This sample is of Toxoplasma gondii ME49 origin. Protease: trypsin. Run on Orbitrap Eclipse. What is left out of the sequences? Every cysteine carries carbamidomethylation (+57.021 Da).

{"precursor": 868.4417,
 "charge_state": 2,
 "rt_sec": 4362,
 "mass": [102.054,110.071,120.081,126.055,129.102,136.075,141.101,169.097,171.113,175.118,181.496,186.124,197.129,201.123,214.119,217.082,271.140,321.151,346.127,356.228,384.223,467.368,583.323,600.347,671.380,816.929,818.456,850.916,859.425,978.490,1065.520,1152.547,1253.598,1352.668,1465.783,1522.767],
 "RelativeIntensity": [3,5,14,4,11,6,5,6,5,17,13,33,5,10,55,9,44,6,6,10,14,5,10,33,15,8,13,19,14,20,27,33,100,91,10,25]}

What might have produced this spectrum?
1. NVGIVTSSCFAPSLQR: 0.99

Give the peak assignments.
120.08 is immonium F | 141.10 is int. AP-CO | 169.10 is int. AP | 171.11 is int. GI | 175.12 is y1 | 186.12 is a2 | 201.12 is int. VT | 214.12 is b2 | 271.14 is b3 | 356.23 is a4 | 384.22 is b4 | 583.32 is y5-NH3 | 600.35 is y5 | 671.38 is b7 | 818.46 is y7 | 978.49 is y8 | 1152.55 is y10 | 1253.60 is y11 | 1352.67 is y12 | 1522.77 is y14

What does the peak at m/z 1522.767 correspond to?
You are looking at y14 at m/z 1522.767, which corresponds to the last 14 residues (GIVTSSCFAPSLQR), charge 1+.

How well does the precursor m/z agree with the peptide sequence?
The computed m/z is 868.4434; the error is therefore -2.0 ppm.

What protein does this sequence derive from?
Glycine cleavage T-protein (Aminomethyl transferase) domain-containing protein (TGME49_237470, S8GDT8), residues 803 to 818.